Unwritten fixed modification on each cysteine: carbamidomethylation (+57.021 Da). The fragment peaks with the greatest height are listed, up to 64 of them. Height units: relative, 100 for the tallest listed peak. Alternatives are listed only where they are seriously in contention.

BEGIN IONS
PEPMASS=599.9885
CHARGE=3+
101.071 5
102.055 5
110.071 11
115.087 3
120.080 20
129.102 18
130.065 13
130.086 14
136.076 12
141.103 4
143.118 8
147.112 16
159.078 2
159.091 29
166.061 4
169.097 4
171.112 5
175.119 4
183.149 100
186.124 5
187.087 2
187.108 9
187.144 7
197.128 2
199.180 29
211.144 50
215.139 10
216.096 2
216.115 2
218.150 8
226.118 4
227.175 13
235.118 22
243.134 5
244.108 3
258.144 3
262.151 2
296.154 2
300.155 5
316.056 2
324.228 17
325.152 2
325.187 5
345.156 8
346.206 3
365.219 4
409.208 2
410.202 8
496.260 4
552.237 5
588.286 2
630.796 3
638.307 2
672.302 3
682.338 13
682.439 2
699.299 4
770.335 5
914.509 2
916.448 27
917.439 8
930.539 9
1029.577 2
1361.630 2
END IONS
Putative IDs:
- PIIITGWTPHWMFAK	99%
Chemical formula: C89H128N20O18S; Monoisotopic mass: 1796.9436 Da; Bond coverage: 10 of 14; Residues whose order the peaks leave open: P1-I2, I4-T5, G6-T8
Annotated peaks: 110.071 is imm(H) | 120.080 is imm(F) | 129.102 is y1-18 | 130.086 is y1-17 | 147.112 is y1 | 159.078 is TG internal | 159.091 is imm(W) | 183.149 is a2 | 187.144 is IT-28 internal | 197.128 is IT-18 internal | 199.180 is II-28 internal | 211.144 is b2 | 215.139 is IT internal | 216.115 is GW-28 internal | 218.150 is y2 | 227.175 is II internal | 235.118 is PH internal | 244.108 is GW internal | 324.228 is b3 | 345.156 is TGW internal | 365.219 is y3 | 410.202 is y6(2+) | 496.260 is y4 | 552.237 is PHWM internal | 630.796 is y10(2+) | 682.338 is y5 | 916.448 is y7

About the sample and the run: Digestion of the proteins employed trypsin. Instrument used: Q Exactive. Note that fragments of known charge are reported as if singly charged.